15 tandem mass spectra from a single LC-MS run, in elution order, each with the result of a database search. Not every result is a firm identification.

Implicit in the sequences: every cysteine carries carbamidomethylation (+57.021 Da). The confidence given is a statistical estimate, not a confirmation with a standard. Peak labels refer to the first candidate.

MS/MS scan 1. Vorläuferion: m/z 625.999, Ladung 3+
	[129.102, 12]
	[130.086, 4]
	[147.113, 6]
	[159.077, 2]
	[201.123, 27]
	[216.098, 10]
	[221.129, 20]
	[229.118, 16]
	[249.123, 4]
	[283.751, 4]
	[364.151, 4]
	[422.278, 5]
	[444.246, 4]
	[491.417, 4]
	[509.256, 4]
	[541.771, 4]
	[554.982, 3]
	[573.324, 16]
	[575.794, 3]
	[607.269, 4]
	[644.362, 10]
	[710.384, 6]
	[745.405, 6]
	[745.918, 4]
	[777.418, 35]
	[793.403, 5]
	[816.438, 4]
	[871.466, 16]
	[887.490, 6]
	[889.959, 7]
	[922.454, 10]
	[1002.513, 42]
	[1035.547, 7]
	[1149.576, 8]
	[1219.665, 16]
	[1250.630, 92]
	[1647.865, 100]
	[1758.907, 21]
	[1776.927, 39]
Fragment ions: 147.113 [y1+ +K], 422.278 [y3+ +FK], 777.418 [y6+ +PEE], 1219.665 [y10+], 745.405 [y13++ +AAQ], 1647.865 [y15+ +GT], 1776.927 [y16+ +E], 229.118 [b2+ +VE], 129.102 [y1-H2O+], 130.086 [y1-NH3+], 1758.907 [y16-H2O+], 541.771 [b11-NH3++], 201.123 [a2+], 159.077 [internal GT], 216.098 [internal QS]
Rank 1: VEGTAAQSQKVPEEFKK (90%)
Modifications: none
Elemental formula: C82H134N22O28
Matched intensity: 52%
Cleavages seen: 7 of 16
Probably co-isolated: TFDDKAPETVK (2+, m/z 625.82): 249.123 [b2+], 364.151 [b3+], 573.324 [y5+], 607.269 [b5+], 644.362 [y6+], 887.490 [y8+], 1002.513 [y9+], 1149.576 [y10+]

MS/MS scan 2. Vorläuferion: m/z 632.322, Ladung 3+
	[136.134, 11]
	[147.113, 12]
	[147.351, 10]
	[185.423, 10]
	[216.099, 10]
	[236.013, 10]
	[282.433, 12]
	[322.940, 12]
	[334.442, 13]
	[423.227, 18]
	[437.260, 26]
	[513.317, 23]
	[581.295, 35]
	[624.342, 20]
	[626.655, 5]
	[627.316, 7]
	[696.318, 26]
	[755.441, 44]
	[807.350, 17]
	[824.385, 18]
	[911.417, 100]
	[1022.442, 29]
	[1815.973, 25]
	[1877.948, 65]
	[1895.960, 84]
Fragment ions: 147.113 [y1+ +K], 423.227 [y3+ +FE], 581.295 [y5+ +GT], 696.318 [y6+ +D], 824.385 [y7+ +Q], 911.417 [y8+ +S], 513.317 [b4+], 755.441 [b6+ +LE], 807.350 [y7-NH3+], 1022.442 [y9-NH3+], 626.655 [parent-NH3+++], 216.099 [internal QS]
Rank 1: RLKDLETQSQDGTFEK (99%)
Modifications: none
Elemental formula: C80H131N23O30
Matched intensity: 52%
Cleavages seen: 8 of 15

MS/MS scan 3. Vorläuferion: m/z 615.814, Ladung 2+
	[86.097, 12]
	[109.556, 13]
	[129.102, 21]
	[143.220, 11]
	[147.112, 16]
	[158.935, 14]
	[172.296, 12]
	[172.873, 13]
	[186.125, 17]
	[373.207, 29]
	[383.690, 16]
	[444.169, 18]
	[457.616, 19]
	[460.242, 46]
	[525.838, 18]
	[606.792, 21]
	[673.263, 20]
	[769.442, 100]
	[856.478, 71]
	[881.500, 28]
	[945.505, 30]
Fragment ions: 147.112 [y1+ +K], 373.207 [y3+ +PE], 460.242 [y4+ +S], 769.442 [y7+ +PLV], 856.478 [y8+ +S], 129.102 [y1-H2O+], 444.169 [b5-H2O+], 86.097 [imm. L/I]
Rank 1: GDTTSPLVSPEK (90%)
Modifications: none
Elemental formula: C52H87N13O21
Matched intensity: 57%
Cleavages seen: 5 of 11

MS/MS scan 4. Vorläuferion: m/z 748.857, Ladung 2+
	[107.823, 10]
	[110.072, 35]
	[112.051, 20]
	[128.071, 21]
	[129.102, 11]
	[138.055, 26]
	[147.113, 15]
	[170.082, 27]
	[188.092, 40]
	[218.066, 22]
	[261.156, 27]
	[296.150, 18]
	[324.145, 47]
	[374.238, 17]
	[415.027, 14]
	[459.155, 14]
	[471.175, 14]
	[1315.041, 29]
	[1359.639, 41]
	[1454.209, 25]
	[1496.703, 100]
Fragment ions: 147.113 [y1+ +K], 261.156 [y2+ +N], 374.238 [y3+ +L], 1359.639 [y11+], 324.145 [b2+ +HW], 129.102 [y1-H2O+], 296.150 [a2+], 1496.703 [parent+], 110.072 [imm. H]
Rank 1: HWQANQGWDLNK (90%)
Modifications: none
Elemental formula: C67H93N21O19
Matched intensity: 54%
Cleavages seen: 5 of 11

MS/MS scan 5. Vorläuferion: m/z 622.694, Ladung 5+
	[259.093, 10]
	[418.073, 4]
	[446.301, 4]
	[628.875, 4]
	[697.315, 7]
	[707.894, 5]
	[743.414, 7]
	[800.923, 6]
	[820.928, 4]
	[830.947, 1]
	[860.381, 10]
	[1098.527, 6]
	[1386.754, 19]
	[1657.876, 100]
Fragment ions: 1386.754 [y11+], 743.414 [y12++ +V], 800.923 [y13++ +D], 1657.876 [y14+ +G], 820.928 [y14-NH3++]
Rank 1: M(ox)HVHDENNECGIGDVVEIRECRPLSK (60%)

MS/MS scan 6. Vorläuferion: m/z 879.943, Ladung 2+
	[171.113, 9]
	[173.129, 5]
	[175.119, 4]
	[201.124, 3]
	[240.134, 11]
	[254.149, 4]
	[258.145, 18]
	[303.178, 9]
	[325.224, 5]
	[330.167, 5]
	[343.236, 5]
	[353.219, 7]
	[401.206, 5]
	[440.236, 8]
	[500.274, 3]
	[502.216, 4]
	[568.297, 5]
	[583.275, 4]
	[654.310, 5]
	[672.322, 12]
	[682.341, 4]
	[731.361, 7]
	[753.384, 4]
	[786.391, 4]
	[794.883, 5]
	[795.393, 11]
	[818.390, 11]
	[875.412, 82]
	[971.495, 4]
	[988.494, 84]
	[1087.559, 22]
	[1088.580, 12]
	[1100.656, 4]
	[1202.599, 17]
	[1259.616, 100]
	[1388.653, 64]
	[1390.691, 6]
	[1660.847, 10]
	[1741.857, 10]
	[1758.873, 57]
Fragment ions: 175.119 [y1+ +R], 303.178 [y3+ +GA], 440.236 [y4+ +H], 568.297 [y5+ +Q], 731.361 [y6+ +Y], 818.390 [y7+ +S], 875.412 [y8+ +G], 988.494 [y9+ +L], 1087.559 [y10+ +V], 1202.599 [y11+ +D], 1259.616 [y12+ +G], 1388.653 [y13+ +E], 794.883 [y15++ +SL], 171.113 [b2+ +VA], 258.145 [b3+ +S], 500.274 [b5+ +LE], 672.322 [b7+ +GD], 240.134 [b3-H2O+], 353.219 [b4-H2O+], 654.310 [b7-H2O+], 753.384 [b8-H2O+], 1758.873 [parent+], 173.129 [internal SL-CO], 201.124 [internal SL], 330.167 [internal SLE], 401.206 [internal ASLE]
Rank 1: VASLEGDVLGSYQHGAR (99%)
Modifications: none
Elemental formula: C75H119N23O26
Matched intensity: 87%
Cleavages seen: 14 of 16

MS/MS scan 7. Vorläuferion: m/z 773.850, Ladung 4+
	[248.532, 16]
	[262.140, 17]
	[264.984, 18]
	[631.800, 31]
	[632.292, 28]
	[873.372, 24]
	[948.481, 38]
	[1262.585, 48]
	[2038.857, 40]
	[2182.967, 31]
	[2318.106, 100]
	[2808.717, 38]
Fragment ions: 262.140 [y2+ +DK], 948.481 [y9+], 1262.585 [y12+ +PGC], 631.800 [y12++], 873.372 [b8+]
Rank 1: YHDADVTAFGYEYGQLPGCPAGFKADDK (60%)

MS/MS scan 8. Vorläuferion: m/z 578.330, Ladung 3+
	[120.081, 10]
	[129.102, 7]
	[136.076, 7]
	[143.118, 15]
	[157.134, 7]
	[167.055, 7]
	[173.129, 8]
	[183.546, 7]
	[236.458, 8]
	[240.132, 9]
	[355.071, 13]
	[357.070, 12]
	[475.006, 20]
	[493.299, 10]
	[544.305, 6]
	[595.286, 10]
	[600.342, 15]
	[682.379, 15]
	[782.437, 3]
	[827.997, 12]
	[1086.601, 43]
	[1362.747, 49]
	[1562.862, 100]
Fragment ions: 1086.601 [y11+], 600.342 [y12++ +L], 1362.747 [y13+ +Y], 1562.862 [y15+ +SL], 240.132 [b3-H2O+], 143.118 [a2+], 136.076 [imm. Y]
Rank 1: AVSLYLGAVAATVREGR (90%)
Modifications: none
Elemental formula: C76H129N23O23
Matched intensity: 60%
Cleavages seen: 4 of 16

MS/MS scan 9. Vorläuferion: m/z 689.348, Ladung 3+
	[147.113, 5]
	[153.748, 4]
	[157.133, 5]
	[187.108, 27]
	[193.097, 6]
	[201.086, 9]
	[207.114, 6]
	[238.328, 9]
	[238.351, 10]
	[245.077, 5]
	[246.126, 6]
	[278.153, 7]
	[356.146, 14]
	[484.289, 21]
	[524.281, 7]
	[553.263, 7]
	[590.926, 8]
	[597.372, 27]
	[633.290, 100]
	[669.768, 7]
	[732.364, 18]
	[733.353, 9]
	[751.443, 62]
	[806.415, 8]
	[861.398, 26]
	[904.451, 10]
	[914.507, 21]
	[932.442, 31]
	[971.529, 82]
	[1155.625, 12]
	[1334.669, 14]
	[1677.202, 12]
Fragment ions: 147.113 [y1+ +K], 278.153 [y2+ +M], 633.290 [y5+ +PEE], 732.364 [y6+ +V], 861.398 [y7+ +E], 932.442 [y8+ +A], 484.289 [b4+], 597.372 [b5+ +L], 751.443 [b7+ +PG], 914.507 [b8+ +Y], 971.529 [b9+ +G], 1334.669 [b12+ +YAE], 201.086 [internal AE], 356.146 [internal PEE]
Rank 1: RLVDLPGYGYAEVPEEMK (99%)
Modifications: none
Elemental formula: C93H144N22O29S
Matched intensity: 73%
Cleavages seen: 11 of 17

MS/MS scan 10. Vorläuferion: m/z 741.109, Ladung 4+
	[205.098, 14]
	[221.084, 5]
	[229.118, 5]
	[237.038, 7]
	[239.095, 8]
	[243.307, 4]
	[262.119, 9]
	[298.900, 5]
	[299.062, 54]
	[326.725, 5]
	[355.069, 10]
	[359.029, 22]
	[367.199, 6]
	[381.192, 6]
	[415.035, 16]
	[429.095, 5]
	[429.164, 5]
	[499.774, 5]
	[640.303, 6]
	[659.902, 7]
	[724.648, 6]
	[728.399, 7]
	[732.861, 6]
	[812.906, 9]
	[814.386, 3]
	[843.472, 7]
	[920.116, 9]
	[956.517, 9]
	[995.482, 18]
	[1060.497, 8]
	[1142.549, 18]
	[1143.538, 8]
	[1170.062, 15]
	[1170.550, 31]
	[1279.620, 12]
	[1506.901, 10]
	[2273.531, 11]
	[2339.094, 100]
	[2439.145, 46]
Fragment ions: 367.199 [y3+ +GYK], 995.482 [y9+], 1142.549 [y10+ +F], 1279.620 [y11+ +H], 640.303 [y11++], 812.906 [y14++ +VFV], 2339.094 [y21+], 1170.062 [y21++], 205.098 [b2+ +GF], 262.119 [b3+ +G], 429.164 [internal TPDD]
Rank 1: GFGFITPDDGSKDVFVHFSAIQNDGYK (90%)
Modifications: none
Elemental formula: C136H193N33O42
Matched intensity: 39%
Cleavages seen: 8 of 26

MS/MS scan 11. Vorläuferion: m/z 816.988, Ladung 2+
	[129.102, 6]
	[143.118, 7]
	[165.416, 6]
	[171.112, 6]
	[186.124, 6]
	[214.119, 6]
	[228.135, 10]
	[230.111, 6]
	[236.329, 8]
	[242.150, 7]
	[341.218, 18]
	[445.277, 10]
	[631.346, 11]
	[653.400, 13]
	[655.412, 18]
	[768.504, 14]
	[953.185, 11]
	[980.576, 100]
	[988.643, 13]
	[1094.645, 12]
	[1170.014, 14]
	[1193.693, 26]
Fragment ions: 445.277 [y4+], 655.412 [y6+ +PL], 768.504 [y7+ +L], 980.576 [y9+ +PD], 1193.693 [y11+ +NV], 341.218 [b3+ +ILN], 653.400 [b6+ +VNV], 129.102 [y1-H2O+], 186.124 [internal NV-CO], 214.119 [internal NV], 228.135 [internal LN]
Rank 1: ILNVNVPDLPLAQVK (90%)
Modifications: none
Elemental formula: C75H129N19O21
Matched intensity: 69%
Cleavages seen: 6 of 14

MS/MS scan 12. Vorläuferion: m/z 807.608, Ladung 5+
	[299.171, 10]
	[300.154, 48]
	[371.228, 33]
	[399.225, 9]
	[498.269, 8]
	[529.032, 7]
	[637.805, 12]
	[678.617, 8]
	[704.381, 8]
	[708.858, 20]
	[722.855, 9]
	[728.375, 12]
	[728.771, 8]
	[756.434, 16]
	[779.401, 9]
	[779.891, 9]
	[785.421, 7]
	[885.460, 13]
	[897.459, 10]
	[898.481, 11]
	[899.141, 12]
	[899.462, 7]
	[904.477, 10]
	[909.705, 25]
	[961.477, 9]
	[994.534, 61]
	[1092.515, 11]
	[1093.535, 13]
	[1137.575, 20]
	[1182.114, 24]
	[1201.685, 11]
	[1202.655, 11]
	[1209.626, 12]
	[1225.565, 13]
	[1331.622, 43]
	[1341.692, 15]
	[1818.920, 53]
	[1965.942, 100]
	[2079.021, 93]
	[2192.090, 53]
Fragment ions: 704.381 [y5+], 1341.692 [y12+], 1965.942 [y18+], 2079.021 [y19+ +I], 2192.090 [y20+ +L], 300.154 [b3+ +IEG], 399.225 [b4+ +V], 371.228 [a4+]
Rank 1: IEGVPESNVSRDLFEGLLISDVEGHPSPGVAEKWENK (60%)

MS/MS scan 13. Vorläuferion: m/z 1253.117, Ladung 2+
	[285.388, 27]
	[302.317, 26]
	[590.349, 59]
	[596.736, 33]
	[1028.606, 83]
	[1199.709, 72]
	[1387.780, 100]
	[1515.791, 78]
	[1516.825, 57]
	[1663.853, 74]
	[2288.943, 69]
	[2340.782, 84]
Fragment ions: 590.349 [y5+], 1028.606 [y9+], 1515.791 [y14+]
Rank 1: VSGGSYEYFEGMGLPDLISEVKK (60%)

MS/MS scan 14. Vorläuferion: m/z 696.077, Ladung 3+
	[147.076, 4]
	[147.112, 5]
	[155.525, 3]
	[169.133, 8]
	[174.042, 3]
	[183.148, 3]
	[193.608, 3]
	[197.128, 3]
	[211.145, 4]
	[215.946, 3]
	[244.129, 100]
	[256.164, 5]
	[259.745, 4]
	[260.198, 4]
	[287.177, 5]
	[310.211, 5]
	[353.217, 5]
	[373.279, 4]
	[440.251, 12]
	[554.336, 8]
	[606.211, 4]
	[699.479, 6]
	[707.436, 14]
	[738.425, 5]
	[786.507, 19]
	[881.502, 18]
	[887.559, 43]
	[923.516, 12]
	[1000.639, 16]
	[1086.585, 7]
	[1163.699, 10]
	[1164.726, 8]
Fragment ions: 147.112 [y1+ +K], 260.198 [y2+ +L], 373.279 [y3+ +L], 699.479 [y6+ +NIV], 786.507 [y7+ +S], 887.559 [y8+ +T], 1000.639 [y9+ +L], 1163.699 [y10+ +Y], 923.516 [b8+], 1086.585 [b9+ +Y], 310.211 [internal PIV]
Rank 1: LNKEPIVEYLTSNIVLLK (90%)
Modifications: none
Elemental formula: C97H164N22O28
Matched intensity: 37%
Cleavages seen: 8 of 17

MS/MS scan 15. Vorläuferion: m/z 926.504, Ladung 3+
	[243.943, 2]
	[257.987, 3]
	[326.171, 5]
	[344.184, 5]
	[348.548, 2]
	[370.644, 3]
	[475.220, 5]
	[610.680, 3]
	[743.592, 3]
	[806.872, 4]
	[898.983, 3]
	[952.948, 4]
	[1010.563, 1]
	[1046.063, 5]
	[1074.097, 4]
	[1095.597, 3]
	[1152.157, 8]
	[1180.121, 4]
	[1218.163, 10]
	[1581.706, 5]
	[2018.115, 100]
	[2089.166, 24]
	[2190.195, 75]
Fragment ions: 2018.115 [y18+], 2089.166 [y19+ +A], 2190.195 [y20+ +T], 1095.597 [y20++], 1152.157 [y21++ +I], 344.184 [b3+ +LTE], 475.220 [b4+ +M], 326.171 [b3-H2O+]
Rank 1: LTEMITAPVEALGYELVGIEFIRGR (60%)

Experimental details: Species: Salmonella enterica subsp. enterica serovar Typhimurium str. 14028S. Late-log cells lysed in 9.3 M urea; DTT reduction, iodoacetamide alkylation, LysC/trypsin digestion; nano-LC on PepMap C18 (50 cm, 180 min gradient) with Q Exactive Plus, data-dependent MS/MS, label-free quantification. Sample conditions: strain: 14028s (NCTC 12023); genotype: wild type; material: whole cell lysate; treatment: growth temperature 20 °C; medium: LB medium. The peptides result from digestion with trypsin.